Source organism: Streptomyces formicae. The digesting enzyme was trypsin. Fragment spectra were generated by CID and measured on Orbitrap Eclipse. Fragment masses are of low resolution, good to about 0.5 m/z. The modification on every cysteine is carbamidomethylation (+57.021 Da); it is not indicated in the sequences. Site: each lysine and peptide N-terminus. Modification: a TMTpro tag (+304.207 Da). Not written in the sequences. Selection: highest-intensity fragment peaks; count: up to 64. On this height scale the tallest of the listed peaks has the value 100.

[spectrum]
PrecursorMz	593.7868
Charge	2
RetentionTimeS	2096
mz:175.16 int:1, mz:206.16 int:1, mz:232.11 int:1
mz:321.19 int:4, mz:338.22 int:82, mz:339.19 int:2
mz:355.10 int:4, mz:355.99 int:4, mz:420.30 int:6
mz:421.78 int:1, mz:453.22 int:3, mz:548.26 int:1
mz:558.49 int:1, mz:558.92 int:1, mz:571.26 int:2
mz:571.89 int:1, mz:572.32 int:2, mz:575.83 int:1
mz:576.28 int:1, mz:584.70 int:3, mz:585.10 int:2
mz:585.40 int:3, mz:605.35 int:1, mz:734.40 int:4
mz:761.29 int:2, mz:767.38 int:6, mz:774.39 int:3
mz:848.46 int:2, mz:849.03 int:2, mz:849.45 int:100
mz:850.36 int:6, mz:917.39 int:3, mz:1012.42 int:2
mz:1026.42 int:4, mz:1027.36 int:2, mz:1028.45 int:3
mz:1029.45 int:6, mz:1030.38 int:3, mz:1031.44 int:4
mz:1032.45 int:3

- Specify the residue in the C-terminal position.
  Arginine, symbol R.

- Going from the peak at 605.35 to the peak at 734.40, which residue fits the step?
  A residue mass of 129.04, that of glutamate (E), matches the observed gap of 129.05.

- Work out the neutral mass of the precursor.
  Applying (m/z − 1.00728) × 2 yields 1185.559 Da.

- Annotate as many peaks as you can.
    175.16 y1 +R
  338.22 y2 +Y
  453.22 y3 +D
  767.38 y6 +NAE
  420.30 b1 +D
  605.35 b3 +NA
  734.40 b4 +E
  849.45 b5 +D
  1012.42 b6 +Y
  321.19 y2-NH3
  850.36 b5 iso1

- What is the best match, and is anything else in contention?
  DNAEDYR
Assignment confidence: near certain

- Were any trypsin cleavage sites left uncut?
  None.